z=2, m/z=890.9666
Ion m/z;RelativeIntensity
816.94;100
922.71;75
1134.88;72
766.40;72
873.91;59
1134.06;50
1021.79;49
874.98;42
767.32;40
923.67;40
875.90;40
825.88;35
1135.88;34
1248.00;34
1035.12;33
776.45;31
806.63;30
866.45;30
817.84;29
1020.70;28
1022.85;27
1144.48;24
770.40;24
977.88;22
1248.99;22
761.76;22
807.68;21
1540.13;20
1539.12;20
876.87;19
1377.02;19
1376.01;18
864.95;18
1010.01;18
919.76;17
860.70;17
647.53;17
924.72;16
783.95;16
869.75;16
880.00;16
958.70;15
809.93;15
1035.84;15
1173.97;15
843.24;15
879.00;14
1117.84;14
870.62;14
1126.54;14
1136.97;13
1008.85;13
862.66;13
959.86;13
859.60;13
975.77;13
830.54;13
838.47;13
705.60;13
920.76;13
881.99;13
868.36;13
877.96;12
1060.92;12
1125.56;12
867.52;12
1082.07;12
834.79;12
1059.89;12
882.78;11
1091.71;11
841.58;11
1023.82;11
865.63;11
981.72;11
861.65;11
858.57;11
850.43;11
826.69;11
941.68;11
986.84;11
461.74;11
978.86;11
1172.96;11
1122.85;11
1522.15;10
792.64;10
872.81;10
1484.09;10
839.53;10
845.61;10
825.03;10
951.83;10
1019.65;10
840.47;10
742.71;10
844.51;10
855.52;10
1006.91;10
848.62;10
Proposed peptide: NQYQLNTLTNW[Dioxidation]LLK
Conf.: 85%
Runners-up: something unlisted - 15%
PTMs: dioxidation on W11
Formula: C80H125N21O25
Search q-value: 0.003
Precursor neutral mass: 1779.919 Da
Stretches of unproven order: N1-Q2, N10-K14
Labelled peaks: y5 at 705.60, y6 at 806.63, y7 at 919.76, y8 at 1020.70, y9 at 1134.88, y10 at 1248.00, y11 at 1376.01, y12 at 1539.12, b5 at 647.53, b7 at 862.66, b8 at 975.77, b7-H2O at 844.51, b7-NH3 at 845.61, b8-NH3 at 958.70, y7 M+1 at 920.76, y9 M+1 at 1135.88, y10 M+1 at 1248.99, y11 M+1 at 1377.02, y12 M+1 at 1540.13

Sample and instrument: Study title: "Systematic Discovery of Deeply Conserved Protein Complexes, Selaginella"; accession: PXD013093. organism=Selaginella moellendorffii. Recorded for this sample: run type: fraction series; material: green tissue; extract: native protein extract, size exclusion chromatography; fraction: SEC fraction 26. The proteins had been digested by trypsin. The spectra were recorded on Orbitrap Fusion Lumos. Fragment m/z values are accurate only to about 0.5.